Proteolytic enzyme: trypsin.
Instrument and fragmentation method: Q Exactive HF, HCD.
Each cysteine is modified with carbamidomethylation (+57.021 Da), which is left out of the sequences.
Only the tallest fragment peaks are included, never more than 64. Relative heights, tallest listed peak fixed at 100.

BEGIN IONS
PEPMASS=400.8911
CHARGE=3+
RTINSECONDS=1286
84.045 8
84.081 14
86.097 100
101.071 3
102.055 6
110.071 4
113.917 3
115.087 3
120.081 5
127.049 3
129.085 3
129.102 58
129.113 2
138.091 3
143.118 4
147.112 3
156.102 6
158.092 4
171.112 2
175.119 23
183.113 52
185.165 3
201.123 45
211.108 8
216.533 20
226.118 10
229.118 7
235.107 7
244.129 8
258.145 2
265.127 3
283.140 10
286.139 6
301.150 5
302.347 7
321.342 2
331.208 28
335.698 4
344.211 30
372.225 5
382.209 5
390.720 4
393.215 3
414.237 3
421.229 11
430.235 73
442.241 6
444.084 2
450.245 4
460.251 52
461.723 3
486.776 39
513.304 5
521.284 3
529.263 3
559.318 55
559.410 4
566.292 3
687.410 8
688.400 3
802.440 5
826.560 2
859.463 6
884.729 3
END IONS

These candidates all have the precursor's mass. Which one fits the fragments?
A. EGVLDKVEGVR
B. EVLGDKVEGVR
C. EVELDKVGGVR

B: EVLGDKVEGVR. b and y ions matched to peaks: 8 for A, 11 for B and 4 for C.

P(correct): 0.99
Fragment ions: imm(E-H2O) at 84.045; imm(K-NH3) at 84.081; imm(L/I) at 86.097; a1 at 102.055; y2-NH3^2 at 129.085; imm(R) at 129.113; LG-CO internal at 143.118; y1-NH3 at 158.092; LG internal at 171.112; y1 at 175.119; a2 at 201.123; b2-H2O at 211.108; b2 at 229.118; DK internal at 244.129; LGD internal at 286.139; GDK internal at 301.150; y3 at 331.208; y6-NH3^2 at 335.698; y6^2 at 344.211; LGDK internal at 414.237; y8-H2O^2 at 421.229; y8^2 at 430.235; y4-H2O at 442.241; y4 at 460.251; y9^2 at 486.776; y5 at 559.318; y6 at 687.410; y7 at 802.440; y8 at 859.463